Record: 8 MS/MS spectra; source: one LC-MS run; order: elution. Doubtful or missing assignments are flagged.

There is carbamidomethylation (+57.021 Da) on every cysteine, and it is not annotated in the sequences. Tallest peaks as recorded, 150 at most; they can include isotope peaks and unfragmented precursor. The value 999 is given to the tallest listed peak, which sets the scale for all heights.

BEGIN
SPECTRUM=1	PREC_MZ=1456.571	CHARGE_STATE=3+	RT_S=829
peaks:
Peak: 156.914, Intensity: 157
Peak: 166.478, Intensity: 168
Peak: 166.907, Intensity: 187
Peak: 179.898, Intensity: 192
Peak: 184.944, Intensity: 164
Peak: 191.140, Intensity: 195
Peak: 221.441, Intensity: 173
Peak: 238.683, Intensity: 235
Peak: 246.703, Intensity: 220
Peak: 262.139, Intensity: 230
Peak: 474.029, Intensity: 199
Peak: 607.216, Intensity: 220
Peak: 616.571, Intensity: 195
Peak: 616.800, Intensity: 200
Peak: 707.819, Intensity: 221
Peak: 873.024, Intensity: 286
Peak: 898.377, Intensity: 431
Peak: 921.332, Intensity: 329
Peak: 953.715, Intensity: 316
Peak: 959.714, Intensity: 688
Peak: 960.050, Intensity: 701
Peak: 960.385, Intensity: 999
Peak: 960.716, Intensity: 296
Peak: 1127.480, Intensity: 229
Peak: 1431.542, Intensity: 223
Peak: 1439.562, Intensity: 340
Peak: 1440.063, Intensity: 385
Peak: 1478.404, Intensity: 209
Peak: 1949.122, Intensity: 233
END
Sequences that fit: no reliable match

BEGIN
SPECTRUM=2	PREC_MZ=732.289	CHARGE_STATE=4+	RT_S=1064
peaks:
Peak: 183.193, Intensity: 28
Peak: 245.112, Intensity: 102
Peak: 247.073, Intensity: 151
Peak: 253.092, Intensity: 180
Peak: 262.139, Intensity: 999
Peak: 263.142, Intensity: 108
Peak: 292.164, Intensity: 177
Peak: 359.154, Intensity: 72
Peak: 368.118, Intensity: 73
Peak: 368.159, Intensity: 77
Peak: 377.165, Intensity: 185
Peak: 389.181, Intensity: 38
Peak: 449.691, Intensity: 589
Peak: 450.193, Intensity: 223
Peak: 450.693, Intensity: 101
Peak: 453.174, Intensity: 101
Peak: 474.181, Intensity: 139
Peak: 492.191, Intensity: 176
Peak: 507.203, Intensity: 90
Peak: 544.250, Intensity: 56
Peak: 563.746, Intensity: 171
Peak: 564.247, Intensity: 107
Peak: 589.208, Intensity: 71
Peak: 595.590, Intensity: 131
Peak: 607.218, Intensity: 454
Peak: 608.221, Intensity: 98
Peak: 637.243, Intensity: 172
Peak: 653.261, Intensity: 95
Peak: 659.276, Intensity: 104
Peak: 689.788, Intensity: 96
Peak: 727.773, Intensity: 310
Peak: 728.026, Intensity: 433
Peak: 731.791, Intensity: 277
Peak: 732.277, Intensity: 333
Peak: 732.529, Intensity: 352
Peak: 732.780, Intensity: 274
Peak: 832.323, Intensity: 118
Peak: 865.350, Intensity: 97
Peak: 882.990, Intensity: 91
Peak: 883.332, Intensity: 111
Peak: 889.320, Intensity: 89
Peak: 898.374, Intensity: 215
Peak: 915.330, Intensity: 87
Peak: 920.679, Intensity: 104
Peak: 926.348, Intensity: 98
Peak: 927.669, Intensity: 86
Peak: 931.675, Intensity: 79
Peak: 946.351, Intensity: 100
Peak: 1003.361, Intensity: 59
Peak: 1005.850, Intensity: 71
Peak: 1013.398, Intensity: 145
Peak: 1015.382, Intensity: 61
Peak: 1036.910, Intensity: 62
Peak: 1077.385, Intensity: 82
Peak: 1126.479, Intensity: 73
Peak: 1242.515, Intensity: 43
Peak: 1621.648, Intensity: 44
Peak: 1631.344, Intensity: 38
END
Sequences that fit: unknown

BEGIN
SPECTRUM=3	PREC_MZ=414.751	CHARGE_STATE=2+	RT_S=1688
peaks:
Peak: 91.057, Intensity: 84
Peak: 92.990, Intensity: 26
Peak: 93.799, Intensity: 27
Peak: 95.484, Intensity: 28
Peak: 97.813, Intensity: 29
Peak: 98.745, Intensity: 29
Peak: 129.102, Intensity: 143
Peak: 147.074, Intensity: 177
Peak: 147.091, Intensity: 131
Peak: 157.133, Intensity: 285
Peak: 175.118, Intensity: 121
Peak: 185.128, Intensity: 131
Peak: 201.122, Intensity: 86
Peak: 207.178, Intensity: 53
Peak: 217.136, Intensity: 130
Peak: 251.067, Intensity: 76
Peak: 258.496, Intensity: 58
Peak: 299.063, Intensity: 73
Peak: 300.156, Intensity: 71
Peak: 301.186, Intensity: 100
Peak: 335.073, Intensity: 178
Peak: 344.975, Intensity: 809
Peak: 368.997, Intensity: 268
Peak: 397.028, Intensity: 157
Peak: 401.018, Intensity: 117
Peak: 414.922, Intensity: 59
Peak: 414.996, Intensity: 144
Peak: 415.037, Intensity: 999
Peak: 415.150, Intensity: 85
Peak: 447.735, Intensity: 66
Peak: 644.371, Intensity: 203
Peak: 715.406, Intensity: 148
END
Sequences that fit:
1. LADIQIR - 50%
Matched peaks:
| m/z | ion |
|---|---|
| 157.133 | a(2) |
| 644.371 | y(5) |
| 715.406 | y(6) |
| 185.128 | b(2) |
| 175.118 | y(1) |
| 300.156 | b(3) |

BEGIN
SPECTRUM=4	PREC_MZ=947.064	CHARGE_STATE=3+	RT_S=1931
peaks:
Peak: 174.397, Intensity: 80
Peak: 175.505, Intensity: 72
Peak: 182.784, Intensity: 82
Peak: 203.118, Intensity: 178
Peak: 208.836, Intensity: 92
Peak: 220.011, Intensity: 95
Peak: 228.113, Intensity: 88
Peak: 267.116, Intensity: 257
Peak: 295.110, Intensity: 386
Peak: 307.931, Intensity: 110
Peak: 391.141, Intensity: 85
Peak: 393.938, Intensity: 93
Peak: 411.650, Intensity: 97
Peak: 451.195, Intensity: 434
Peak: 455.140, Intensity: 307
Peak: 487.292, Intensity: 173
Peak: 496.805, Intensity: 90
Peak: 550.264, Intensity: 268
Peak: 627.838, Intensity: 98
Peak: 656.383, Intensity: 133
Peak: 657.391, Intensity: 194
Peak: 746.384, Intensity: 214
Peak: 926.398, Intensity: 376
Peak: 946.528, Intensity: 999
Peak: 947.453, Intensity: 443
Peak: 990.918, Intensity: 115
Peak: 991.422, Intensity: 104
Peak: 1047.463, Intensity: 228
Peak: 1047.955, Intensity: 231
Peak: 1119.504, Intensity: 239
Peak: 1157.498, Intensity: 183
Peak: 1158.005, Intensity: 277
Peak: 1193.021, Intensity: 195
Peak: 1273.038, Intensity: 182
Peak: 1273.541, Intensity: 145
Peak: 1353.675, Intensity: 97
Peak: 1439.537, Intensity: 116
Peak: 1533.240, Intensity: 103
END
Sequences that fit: no peptide assigned

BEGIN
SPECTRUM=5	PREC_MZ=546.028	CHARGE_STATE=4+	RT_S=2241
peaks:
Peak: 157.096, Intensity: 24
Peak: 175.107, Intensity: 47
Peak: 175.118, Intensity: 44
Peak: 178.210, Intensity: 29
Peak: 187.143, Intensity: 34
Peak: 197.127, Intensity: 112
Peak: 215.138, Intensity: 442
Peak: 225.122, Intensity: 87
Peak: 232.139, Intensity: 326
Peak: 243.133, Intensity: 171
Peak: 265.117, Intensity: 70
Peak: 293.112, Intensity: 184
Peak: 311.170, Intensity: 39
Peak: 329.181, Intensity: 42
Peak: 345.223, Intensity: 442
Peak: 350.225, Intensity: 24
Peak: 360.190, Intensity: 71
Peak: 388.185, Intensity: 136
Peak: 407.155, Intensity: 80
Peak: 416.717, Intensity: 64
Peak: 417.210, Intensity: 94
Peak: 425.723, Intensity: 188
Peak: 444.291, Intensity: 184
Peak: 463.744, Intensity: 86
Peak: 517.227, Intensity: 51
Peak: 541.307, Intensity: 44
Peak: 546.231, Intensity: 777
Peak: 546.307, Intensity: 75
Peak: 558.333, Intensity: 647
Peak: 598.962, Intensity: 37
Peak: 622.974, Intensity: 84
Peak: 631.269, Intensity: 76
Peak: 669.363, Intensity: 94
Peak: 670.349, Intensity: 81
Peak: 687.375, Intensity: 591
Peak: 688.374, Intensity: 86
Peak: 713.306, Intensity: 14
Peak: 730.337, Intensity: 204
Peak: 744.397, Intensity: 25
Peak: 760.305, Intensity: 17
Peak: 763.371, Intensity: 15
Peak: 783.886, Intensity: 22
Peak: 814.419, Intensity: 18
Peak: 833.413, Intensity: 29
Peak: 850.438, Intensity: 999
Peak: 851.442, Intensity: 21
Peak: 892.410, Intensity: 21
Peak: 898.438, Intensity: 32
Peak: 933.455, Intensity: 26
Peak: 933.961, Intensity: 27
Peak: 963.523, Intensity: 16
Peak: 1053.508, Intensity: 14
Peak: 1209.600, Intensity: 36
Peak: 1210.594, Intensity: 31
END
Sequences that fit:
1. TTIADLNDKPADTHDVWLR - 70%
Matched peaks:
| m/z | ion |
|---|---|
| 463.744 | y(7)++ |
| 175.107 | a(2) |
| 175.118 | y(1) |
| 598.962 | y(15)+++ |
| 1209.600 | y(10) |
| 1210.594 | y(10) M+1 |
| 933.961 | y(16)++ M+1 |
| 933.455 | y(16)++ |
| 783.886 | y(13)++ |

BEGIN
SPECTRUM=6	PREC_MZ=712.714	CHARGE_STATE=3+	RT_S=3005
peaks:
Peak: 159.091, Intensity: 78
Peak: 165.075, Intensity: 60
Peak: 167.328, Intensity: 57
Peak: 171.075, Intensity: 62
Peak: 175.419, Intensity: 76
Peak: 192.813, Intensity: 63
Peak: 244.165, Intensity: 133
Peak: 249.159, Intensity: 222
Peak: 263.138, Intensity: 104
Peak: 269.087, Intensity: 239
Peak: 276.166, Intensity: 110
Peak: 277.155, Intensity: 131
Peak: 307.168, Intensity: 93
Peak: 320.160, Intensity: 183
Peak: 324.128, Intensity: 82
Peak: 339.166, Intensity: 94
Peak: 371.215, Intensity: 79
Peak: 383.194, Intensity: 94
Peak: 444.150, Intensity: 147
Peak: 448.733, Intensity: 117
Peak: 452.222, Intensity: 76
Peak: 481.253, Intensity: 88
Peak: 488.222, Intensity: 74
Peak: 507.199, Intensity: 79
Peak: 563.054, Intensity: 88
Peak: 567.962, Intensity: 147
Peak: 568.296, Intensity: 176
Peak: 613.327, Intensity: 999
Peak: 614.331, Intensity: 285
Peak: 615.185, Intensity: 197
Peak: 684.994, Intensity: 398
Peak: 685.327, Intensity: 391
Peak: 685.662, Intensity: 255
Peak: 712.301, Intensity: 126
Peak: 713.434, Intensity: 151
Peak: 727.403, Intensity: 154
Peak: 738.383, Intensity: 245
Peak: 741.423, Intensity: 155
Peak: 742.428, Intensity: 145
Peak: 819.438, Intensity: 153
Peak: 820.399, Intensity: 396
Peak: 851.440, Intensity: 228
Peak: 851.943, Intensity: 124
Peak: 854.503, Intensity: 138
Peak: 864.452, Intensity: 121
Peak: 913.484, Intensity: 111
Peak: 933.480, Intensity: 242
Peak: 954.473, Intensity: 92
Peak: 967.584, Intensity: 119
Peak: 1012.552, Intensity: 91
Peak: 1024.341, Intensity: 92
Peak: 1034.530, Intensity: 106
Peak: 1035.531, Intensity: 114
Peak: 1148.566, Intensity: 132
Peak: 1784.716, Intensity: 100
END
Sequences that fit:
1. LGAAHATELPYVWGNLAAGPK - 90%
Modifications: none | Elemental formula: C99H150N26O27 | Bonds covered: 6 of 20
Matched peaks:
| m/z | ion |
|---|---|
| 727.403 | y(8) |
| 244.165 | y(2) |
| 864.452 | b(9) |
| 448.733 | y(9)-NH3++ |
| 913.484 | y(9) |
| 1012.552 | y(10) |
| 481.253 | b(10)++ |
| 159.091 | imm. W |

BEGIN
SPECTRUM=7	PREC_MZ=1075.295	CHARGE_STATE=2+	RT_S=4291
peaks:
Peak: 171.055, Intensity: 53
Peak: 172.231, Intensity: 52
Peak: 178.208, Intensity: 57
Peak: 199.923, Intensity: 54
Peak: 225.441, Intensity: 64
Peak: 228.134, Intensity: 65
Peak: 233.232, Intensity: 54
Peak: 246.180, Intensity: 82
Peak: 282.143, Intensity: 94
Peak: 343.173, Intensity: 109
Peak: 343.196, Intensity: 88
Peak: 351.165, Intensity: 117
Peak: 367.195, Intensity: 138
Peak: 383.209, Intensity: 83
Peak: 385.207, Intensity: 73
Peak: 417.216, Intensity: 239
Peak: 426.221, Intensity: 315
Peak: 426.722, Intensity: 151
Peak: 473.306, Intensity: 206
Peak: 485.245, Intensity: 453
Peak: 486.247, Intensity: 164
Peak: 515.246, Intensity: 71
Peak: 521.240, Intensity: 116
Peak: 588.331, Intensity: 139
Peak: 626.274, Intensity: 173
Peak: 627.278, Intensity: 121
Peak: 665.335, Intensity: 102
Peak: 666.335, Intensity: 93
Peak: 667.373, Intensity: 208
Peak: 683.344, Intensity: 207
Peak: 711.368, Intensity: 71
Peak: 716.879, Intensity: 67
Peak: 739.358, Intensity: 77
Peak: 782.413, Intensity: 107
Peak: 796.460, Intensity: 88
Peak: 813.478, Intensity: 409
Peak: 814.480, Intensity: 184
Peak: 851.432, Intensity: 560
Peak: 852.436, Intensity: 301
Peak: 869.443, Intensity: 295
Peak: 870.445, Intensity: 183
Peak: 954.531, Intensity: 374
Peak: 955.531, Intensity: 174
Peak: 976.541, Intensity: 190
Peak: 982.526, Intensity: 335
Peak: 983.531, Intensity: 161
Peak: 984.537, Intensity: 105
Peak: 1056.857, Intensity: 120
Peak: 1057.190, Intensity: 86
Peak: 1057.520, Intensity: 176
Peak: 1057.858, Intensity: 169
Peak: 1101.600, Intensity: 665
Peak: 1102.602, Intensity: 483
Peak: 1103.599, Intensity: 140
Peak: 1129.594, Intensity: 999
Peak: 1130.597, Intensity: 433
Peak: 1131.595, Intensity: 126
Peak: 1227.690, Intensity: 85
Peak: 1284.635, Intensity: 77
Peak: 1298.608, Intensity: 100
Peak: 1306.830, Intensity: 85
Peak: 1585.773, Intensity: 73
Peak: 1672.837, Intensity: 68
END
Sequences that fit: not identified

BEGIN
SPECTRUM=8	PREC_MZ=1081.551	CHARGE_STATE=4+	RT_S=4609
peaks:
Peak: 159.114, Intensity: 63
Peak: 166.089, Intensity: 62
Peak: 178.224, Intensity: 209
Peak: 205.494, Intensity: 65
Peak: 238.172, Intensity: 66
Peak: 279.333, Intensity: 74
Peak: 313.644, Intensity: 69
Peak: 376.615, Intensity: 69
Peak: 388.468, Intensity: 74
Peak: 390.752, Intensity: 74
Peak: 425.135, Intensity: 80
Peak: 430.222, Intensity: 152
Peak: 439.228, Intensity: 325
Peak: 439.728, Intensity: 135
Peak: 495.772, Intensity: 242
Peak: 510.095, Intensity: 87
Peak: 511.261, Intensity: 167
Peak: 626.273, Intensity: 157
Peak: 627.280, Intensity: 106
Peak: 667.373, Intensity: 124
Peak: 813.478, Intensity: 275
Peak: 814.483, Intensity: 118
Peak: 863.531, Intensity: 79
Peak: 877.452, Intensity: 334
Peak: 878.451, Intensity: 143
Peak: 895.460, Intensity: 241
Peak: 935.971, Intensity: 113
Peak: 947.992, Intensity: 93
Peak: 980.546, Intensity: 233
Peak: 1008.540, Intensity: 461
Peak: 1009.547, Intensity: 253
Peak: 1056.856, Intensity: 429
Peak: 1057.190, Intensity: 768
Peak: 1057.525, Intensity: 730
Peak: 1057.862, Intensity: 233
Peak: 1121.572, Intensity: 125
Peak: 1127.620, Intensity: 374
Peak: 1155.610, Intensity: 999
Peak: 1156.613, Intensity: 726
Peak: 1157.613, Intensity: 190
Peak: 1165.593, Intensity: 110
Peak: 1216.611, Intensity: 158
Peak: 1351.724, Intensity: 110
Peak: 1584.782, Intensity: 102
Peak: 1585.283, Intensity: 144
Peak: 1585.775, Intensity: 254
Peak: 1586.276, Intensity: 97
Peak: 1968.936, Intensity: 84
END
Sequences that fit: none found

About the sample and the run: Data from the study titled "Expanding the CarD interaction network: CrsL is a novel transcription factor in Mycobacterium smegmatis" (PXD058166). Sample species: Mycolicibacterium smegmatis. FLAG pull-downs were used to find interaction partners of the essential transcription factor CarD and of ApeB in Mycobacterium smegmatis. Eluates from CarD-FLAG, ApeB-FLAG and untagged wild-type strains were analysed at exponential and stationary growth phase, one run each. Recorded for this sample: material: cells; genotype: ApeB-FLAG; treatment: anhydrotetracycline induction; dose: 10 ng/mL anhydrotetracycline; time: stationary phase (24 h); medium: Middlebrook 7H9 with 0.2% glycerol and 0.05% Tween 80; extract: anti-FLAG immunoprecipitation eluate. Enzyme: trypsin. Which instrument and fragmentation? Orbitrap Fusion Lumos and HCD.